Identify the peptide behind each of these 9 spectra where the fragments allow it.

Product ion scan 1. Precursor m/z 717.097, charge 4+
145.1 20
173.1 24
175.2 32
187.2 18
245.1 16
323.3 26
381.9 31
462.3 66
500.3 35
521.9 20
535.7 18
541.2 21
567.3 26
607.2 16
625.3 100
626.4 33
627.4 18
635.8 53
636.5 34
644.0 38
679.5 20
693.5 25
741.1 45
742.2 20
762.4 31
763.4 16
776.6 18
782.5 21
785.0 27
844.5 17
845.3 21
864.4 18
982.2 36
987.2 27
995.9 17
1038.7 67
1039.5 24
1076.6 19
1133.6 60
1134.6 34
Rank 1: no peptide assigned

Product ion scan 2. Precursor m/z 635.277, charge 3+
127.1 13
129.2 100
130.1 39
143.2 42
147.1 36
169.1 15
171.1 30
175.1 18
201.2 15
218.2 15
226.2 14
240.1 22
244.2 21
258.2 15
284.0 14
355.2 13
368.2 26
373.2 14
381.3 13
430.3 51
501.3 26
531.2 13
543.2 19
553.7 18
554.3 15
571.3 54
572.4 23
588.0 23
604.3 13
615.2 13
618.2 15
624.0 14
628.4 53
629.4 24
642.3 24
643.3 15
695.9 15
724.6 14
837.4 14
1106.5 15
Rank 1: VASTGSGAS(+79.97)PGDAHQAPGEK
Confidence in the match: probable
Could also be: VAS(+79.97)TGSGASPGDAHQAPGEK [outside chance]
Fragment matches for the first candidate: y1-H2O 129.2, a2 143.2, y1 147.1, b2 171.1, b3-H2O 240.1, b3 258.2, y4 430.3, y5 501.3, y11++ 553.7, y13-H3PO4++ 624.0, y12-H2O++ 628.4, y15-H3PO4++ 695.9, y16-H3PO4++ 724.6, y8 837.4, y11 1106.5

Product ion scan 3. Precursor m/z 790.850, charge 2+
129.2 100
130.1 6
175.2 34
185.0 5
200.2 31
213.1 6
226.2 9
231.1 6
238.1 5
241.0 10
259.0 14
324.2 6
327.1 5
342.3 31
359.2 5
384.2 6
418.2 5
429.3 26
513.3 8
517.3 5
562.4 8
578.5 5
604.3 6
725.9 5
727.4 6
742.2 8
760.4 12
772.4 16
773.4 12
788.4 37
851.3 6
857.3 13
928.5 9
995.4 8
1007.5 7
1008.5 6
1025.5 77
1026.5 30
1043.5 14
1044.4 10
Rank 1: EEAKPAS(+79.97)PSSVQDR
Confidence in the match: secure
Fragment matches: y1 175.2, a2 231.1, b2-H2O 241.0, b2 259.0, y3 418.2, y8-H3PO4++ 429.3, y10-H3PO4++ 513.3, y4 517.3, y10++ 562.4, y5 604.3, p-H3PO4++ 742.2, y7 788.4, y8-H3PO4 857.3, y9-H3PO4 928.5, y10-H3PO4 1025.5

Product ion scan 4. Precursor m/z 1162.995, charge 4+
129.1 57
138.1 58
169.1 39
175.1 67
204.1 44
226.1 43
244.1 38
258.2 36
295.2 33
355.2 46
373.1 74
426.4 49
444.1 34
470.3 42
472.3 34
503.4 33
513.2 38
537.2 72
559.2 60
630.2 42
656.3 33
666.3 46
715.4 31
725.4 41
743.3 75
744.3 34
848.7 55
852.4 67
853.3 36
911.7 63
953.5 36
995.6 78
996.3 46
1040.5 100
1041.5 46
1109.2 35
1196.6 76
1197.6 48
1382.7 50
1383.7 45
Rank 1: unassigned

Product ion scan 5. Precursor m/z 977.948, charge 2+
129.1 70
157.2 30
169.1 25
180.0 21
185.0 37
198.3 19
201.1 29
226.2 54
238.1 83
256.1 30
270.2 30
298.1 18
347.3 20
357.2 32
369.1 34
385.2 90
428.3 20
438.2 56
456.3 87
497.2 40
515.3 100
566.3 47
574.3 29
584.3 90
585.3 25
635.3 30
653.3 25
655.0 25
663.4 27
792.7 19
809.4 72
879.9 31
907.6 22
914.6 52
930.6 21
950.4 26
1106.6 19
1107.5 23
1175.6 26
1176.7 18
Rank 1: SPAEAKS(+79.97)PAEPKS(+79.97)PATVK
Confidence in the match: secure
Fragment matches: y1-H2O 129.1, a2 157.2, b2 185.0, b3-H2O 238.1, b3 256.1, y3 347.3, a4 357.2, b4 385.2, a5 428.3, b5-H2O 438.2, b5 456.3, y5 515.3, b6-H2O 566.3, b6 584.3, b6 13C 585.3, b7-H3PO4 653.3, y8-H3PO4 809.4, y8 907.6, b10-H3PO4 950.4, y11-H3PO4 1106.6, y10 1107.5, b12-H3PO4 1175.6, b12-H3PO4 13C 1176.7

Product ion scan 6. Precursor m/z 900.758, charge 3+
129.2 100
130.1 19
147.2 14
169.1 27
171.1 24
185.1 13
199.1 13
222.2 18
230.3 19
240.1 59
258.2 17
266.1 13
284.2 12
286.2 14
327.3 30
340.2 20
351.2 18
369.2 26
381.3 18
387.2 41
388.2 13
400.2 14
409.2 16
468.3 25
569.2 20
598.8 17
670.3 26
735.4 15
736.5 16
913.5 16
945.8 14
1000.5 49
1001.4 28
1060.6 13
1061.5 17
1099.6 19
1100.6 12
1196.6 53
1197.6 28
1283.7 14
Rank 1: EKEPTKPLES(+79.97)PTSPVSNETTSSFK
Confidence in the match: favoured
Could also be: EKEPTKPLESPTS(+79.97)PVSNETTSSFK [outside chance]; EKEPT(+79.97)KPLESPTSPVSNETTSSFK [outside chance]
Fragment matches for the first candidate: y1-H2O 129.2, y1 147.2, a2 230.3, b2-H2O 240.1, b2 258.2, b3-H2O 369.2, y3 381.3, b3 387.2, b3 13C 388.2, y7++ 400.2, y4 468.3, y5 569.2, y11++ 598.8, y6 670.3, y8 913.5, y18-H3PO4++ or y17++ 945.8, y9 1000.5, y9 13C 1001.4, y10 1099.6, y10 13C 1100.6, y11 1196.6, y11 13C 1197.6, y12 1283.7

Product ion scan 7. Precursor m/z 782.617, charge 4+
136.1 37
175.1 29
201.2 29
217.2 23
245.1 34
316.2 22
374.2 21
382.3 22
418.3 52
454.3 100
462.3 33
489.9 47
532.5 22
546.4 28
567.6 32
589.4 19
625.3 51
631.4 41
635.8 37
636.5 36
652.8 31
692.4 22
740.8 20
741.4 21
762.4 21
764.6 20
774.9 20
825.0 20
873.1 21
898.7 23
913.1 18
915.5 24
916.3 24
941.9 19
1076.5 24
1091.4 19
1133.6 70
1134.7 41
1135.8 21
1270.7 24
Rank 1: unassigned

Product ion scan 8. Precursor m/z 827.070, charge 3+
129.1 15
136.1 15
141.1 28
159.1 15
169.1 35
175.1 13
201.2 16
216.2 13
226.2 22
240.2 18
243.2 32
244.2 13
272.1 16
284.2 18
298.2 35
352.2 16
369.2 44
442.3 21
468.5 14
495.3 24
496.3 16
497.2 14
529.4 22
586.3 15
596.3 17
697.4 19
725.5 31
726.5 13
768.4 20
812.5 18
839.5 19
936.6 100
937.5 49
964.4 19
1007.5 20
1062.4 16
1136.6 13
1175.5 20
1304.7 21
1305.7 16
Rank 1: APRTS(+79.97)PEQDLPAEAPAATVQPPR
Confidence in the match: probable
Could also be: APRT(+79.97)SPEQDLPAEAPAATVQPPR [outside chance]
Fragment matches for the first candidate: a2 141.1, b2 169.1, y1 175.1, y2 272.1, y3-NH3 352.2, y3 369.2, b5-H3PO4 495.3, y5 596.3, y6 697.4, y7 768.4, y8 839.5, y9 936.6, y9 13C 937.5, b9-H3PO4 964.4, y10 1007.5, b9 1062.4, y11 1136.6, b10 1175.5, y13 1304.7, y13 13C 1305.7

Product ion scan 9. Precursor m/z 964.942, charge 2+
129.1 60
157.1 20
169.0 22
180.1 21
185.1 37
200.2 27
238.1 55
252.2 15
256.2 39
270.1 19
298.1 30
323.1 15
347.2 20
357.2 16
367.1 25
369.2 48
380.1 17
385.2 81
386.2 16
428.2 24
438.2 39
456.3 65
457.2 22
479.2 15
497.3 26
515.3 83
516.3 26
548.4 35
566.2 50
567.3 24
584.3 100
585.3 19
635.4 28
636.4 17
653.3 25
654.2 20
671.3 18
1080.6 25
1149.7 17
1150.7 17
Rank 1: SPAEAKS(+79.97)PAEAKS(+79.97)PATVK
Confidence in the match: secure
Fragment matches: y1-H2O 129.1, a2 157.1, b2 185.1, b3-H2O 238.1, b3 256.2, y3 347.2, a4 357.2, b4-H2O 367.1, b4 385.2, b4 13C 386.2, a5 428.2, b5-H2O 438.2, b5 456.3, b5 13C 457.2, y5-H2O 497.3, y5 515.3, y5 13C 516.3, b6-H2O 566.2, b6 584.3, b6 13C 585.3, b7-H3PO4 653.3, y11-H3PO4 1080.6, b12-H3PO4 1149.7

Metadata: Sample source (organism): Mus musculus. Which instrument? Orbitrap Fusion Lumos. Expect fragment mass errors of up to 0.5 m/z.